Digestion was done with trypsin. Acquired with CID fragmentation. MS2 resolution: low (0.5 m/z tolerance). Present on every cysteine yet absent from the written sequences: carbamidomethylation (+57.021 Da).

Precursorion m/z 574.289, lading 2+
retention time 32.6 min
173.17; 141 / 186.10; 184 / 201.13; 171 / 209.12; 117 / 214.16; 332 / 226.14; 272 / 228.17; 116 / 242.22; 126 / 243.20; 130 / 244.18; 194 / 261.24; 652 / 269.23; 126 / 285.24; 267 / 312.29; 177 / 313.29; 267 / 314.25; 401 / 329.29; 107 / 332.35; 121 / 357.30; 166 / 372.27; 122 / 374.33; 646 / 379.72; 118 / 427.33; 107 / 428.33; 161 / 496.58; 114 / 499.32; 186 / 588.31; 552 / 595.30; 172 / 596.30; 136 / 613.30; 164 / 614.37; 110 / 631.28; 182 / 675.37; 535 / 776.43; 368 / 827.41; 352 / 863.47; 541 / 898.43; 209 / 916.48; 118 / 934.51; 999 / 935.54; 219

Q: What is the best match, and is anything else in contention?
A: NVASTSAPSASR
Assignment confidence: very strong
Alternative assignments: nothing close

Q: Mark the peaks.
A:
* 186.10 = a2
* 214.16 = b2
* 244.18 = y2-H2O
* 285.24 = b3
* 372.27 = b4
* 499.32 = y5-H2O
* 588.31 = y6
* 613.30 = b7-H2O
* 631.28 = b7
* 675.37 = y7
* 776.43 = y8
* 863.47 = y9
* 916.48 = y10-H2O
* 934.51 = y10
* 935.54 = y10 M+1

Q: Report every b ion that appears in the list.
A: b2, b3, b4 and b7.